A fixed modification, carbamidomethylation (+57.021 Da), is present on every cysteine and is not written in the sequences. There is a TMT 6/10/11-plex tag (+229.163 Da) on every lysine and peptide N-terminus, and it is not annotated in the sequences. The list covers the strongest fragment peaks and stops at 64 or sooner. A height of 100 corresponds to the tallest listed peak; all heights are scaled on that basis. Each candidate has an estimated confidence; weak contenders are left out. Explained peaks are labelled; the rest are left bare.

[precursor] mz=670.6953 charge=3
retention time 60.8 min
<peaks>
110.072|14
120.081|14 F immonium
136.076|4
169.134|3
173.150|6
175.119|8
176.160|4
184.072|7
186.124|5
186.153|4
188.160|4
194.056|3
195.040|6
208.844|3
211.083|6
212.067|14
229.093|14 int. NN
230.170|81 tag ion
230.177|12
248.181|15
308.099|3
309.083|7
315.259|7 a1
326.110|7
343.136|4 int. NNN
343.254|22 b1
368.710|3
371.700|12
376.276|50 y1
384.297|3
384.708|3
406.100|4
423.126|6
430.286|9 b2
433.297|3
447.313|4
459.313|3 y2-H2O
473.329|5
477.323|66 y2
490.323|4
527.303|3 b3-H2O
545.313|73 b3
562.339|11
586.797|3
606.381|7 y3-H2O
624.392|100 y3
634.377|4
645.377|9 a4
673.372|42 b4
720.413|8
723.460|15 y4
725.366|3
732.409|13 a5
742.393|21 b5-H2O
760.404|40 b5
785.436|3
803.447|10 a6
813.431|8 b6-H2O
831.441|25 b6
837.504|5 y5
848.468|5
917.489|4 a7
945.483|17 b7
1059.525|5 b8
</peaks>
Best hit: LSDQSANNNNVFTK [99%]
Modifications: only the fixed ones
Chemical formula: C80[13C]8H142N22[15N]2O29
Calculated monoisotopic mass: 2009.0584 Da
Precursor error: +2.8 ppm
Explained intensity: 75%
Bonds covered: 13 of 13
Neutral mass: 2009.064 Da
Residues whose order the peaks leave open: none

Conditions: Sample species: Homo sapiens. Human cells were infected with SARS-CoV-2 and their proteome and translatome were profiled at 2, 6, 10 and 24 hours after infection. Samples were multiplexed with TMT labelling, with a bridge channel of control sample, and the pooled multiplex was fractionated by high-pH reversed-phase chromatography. The enzyme used for digestion was trypsin. Instrument = Q Exactive HF; fragmentation = HCD.